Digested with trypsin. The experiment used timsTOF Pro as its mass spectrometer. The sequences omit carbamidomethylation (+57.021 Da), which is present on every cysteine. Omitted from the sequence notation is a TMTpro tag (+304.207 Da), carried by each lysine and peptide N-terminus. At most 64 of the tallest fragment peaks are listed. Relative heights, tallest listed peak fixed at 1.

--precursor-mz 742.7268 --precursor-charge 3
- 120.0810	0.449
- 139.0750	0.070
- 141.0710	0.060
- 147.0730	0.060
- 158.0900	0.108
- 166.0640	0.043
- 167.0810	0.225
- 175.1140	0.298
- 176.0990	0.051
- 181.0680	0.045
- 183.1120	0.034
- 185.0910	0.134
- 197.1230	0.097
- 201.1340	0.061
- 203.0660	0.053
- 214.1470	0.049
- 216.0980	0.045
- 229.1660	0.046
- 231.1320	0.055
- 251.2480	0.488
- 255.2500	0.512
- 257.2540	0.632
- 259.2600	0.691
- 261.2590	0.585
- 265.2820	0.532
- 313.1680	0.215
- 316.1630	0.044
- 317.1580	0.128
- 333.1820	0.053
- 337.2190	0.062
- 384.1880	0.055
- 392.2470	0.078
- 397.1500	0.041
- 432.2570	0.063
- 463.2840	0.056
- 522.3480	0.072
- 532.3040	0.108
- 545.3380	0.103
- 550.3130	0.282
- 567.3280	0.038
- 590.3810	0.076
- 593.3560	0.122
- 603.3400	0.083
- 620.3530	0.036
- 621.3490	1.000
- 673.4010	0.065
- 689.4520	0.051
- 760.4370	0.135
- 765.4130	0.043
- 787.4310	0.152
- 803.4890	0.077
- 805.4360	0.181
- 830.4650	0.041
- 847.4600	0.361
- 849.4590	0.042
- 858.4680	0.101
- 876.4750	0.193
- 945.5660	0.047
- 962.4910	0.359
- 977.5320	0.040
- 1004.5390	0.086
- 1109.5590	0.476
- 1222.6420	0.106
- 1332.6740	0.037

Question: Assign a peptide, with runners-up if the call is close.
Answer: SASAPSAQLFDSSQLVSAR 0.99

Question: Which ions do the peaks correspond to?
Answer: F immonium (120.0810) | y1-NH3 (158.0900) | internal PS-H2O (167.0810) | internal PS (185.0910) | internal DS (203.0660) | internal SQ (216.0980) | y3-NH3 (316.1630) | internal PSAQ (384.1880) | b1 (392.2470) | y4 (432.2570) | b2 (463.2840) | b3-H2O (532.3040) | y5 (545.3380) | b3 (550.3130) | a4 (593.3560) | b4-H2O (603.3400) | b4 (621.3490) | y6 (673.4010) | y7 (760.4370) | b6-H2O (787.4310) | b6 (805.4360) | y8 (847.4600) | b7-H2O (858.4680) | b7 (876.4750) | y9 (962.4910) | b8 (1004.5390) | y10 (1109.5590) | y11 (1222.6420) | y12-H2O (1332.6740)

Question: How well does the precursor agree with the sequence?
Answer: Computed m/z 742.7277, giving -1.2 ppm error.

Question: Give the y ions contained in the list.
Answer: y4, y5, y6, y7, y8, y9, y10 and y11.

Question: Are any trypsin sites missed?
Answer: None.

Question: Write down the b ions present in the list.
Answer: b1, b2, b3, b4, b6, b7 and b8.